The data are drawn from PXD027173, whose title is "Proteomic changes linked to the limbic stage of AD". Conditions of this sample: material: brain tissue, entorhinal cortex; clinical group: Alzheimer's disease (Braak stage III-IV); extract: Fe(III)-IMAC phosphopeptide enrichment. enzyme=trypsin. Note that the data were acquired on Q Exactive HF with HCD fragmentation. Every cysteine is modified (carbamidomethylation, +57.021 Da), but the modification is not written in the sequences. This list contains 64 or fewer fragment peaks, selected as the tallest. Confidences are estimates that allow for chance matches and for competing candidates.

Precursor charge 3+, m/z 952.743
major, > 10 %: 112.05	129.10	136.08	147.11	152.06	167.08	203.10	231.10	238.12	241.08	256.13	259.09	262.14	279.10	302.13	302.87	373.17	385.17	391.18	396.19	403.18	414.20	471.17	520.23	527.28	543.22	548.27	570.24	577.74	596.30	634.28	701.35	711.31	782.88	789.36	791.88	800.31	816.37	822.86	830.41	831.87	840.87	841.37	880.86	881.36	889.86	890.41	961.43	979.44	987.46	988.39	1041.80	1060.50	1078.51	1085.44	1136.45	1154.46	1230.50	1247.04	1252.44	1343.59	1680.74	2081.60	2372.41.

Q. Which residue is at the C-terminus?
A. Lysine, written K.

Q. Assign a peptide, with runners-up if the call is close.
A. TEATQGLDYVPSAGTIS[+79.9663]PTSS[+79.9663]LEEDK [90%]; else TEATQGLDYVPSAGTIS[+79.9663]PTS[+79.9663]SLEEDK [5%]

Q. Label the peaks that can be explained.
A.
y1	147.11
y2	262.14
y3	391.18
y4	520.23
y6	800.31
y8	988.39
y9	1085.44
y9^2	543.22
y10	1252.44
y16^2	889.86
b2	231.10
b3	302.13
b4	403.18
b7	701.35
b8	816.37
b9	979.44
b10	1078.51
y1-18	129.10
y3-18	373.17
y7-98	789.36
y8-98	890.41
y9-98	987.46
y10-98	1154.46
y10-98^2	577.74
y11-98^2	634.28
y16-98	1680.74
y16-98^2	840.87
y16-18^2	880.86
b4-18	385.17
b9-18	961.43
b10-18	1060.50
a2	203.10
internal-PSA-18	238.12
internal-EE-18	241.08
internal-PSA	256.13
internal-EE	259.09
internal-DY	279.10
internal-QGLD	414.20
internal-PSAGTI	527.28
immonium Y	136.08
y16-98^2+i	841.37
y16-18^2+i	881.36

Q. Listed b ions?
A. b2, b3, b4, b7, b8, b9 and b10.

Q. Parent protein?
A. Microtubule-associated protein 1A (MAP1A, P78559), residues 880 to 905.

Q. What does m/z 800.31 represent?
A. The ion at m/z 800.31 is y6, corresponding to the last 6 residues (SLEEDK), charge 1+.

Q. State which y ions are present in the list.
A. y1, y2, y3, y4, y6, y8, y9, y10 and y16.